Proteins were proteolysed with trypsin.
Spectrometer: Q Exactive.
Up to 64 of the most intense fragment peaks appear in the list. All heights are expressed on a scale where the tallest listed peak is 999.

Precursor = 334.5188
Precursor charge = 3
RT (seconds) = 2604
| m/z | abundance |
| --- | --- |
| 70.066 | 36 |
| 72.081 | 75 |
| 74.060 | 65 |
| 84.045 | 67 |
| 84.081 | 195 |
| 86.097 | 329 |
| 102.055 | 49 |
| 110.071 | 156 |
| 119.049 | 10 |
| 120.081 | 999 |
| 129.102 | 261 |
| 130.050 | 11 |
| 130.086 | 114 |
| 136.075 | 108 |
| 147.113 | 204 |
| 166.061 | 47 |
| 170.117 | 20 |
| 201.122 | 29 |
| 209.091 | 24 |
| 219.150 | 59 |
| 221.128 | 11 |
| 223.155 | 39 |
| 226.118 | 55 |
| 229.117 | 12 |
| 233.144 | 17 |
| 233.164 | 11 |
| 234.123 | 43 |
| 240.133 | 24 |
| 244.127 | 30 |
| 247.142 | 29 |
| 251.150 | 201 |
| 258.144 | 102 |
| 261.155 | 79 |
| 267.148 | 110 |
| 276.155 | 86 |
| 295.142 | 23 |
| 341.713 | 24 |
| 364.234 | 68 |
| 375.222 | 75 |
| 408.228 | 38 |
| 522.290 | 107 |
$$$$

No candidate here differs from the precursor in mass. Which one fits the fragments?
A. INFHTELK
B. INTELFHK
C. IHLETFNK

It's C: IHLETFNK.

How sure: 0.99
Assignments: 74.060 y1^2, 84.045 imm E-18, 84.081 imm K-17, 86.097 imm L/I, 102.055 imm E, 110.071 imm H, 120.081 imm F, 129.102 y1-18, 130.086 y1-17, 147.113 y1, 223.155 a2, 233.144 b2-18, 244.127 y2-17, 247.142 b4^2, 251.150 b2, 261.155 y2, 364.234 b3, 408.228 y3